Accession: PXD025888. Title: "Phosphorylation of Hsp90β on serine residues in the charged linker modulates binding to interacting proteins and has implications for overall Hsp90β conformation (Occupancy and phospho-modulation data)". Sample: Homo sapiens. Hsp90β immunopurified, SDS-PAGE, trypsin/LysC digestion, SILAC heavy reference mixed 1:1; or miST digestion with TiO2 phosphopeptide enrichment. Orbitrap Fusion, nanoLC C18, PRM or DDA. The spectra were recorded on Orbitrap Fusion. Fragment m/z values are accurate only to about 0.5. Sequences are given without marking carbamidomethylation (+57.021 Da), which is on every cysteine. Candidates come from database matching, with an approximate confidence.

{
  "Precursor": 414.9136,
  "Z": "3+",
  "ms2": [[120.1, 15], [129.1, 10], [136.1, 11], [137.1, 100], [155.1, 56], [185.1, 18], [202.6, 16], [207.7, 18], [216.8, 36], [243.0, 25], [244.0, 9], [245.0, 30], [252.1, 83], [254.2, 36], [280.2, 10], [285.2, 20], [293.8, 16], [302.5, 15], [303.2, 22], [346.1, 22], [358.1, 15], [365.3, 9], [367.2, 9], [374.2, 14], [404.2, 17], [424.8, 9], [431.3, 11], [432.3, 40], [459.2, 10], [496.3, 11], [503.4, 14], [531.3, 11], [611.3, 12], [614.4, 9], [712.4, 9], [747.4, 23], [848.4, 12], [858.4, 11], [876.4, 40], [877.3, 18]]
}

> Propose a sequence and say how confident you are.
R[Label:13C(6)15N(4)]K[Label:13C(6)15N(2)]EVTDEIVK[Label:13C(6)15N(2)]
Confidence in the match: secure

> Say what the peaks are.
155.1 y1 +K[Label:13C(6)15N(2)]; 254.2 y2 +V; 367.2 y3 +I; 496.3 y4 +E; 611.3 y5 +D; 712.4 y6 +T; 303.2 b2 +R[Label:13C(6)15N(4)]K[Label:13C(6)15N(2)]; 432.3 b3 +E; 216.8 b3++; 531.3 b4 +V; 747.4 b6 +TD; 374.2 b6++; 876.4 b7 +E; 137.1 y1-H2O; 285.2 b2-H2O; 614.4 b5-H2O; 365.3 b6-H2O++; 404.2 a3; 503.4 a4; 877.3 b7 iso1

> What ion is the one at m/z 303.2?
m/z 303.2, ion b2, the first 2 residues (RK), charge 1+.

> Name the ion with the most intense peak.
m/z 137.1 is identified as y1-H2O, representing the last residue (K), charge 1+ after loss of water.

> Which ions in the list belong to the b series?
b2, b3, b4, b6 and b7.